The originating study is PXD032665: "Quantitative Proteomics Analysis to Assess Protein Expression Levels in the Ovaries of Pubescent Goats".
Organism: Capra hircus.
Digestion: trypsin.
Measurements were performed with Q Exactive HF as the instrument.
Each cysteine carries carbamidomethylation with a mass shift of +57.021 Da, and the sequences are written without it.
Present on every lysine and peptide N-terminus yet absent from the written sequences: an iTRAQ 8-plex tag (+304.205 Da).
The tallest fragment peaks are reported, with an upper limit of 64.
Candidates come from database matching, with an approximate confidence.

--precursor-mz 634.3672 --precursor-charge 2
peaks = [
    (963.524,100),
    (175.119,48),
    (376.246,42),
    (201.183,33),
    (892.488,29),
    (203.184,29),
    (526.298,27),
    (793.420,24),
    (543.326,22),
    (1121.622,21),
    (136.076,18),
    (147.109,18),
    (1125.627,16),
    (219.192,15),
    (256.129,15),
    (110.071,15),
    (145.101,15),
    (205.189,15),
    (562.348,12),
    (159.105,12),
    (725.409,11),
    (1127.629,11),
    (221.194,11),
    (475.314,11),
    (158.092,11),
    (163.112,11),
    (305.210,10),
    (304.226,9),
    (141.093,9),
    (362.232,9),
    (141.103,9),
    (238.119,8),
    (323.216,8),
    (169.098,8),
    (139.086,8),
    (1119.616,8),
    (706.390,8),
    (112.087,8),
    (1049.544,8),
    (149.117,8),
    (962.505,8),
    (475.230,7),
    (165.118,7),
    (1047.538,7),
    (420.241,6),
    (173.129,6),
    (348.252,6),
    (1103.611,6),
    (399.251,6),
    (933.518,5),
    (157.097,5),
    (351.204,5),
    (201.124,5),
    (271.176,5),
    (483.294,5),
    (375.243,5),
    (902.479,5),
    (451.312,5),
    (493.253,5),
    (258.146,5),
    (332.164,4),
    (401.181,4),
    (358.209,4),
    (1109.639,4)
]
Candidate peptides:
* AVSYPASIR, probability 99%
Modified residues: only the fixed ones
Molecular formula: C50[13C]7H94N15[15N]O16
Precursor mass error: -3.2 ppm
Explained intensity: 38%
Taxon: Capra hircus
Order not fixed by the main ion series: P5-I8
Interpreted peaks: y1 = 175.119 | b1 = 376.246 | y8 = 892.488 | y5-NH3 = 526.298 | y7 = 793.420 | y5 = 543.326 | imm. Y = 136.076 | internal PAS = 256.129 | b3 = 562.348 | b4 = 725.409 | b2 = 475.314 | y1-NH3 = 158.092 | intact tag = 305.210 | internal PAS-H2O = 238.119 | y6 = 706.390 | imm. R-NH3 = 112.087 | a1 = 348.252 | y2-NH3 = 271.176 | y3-NH3 = 358.209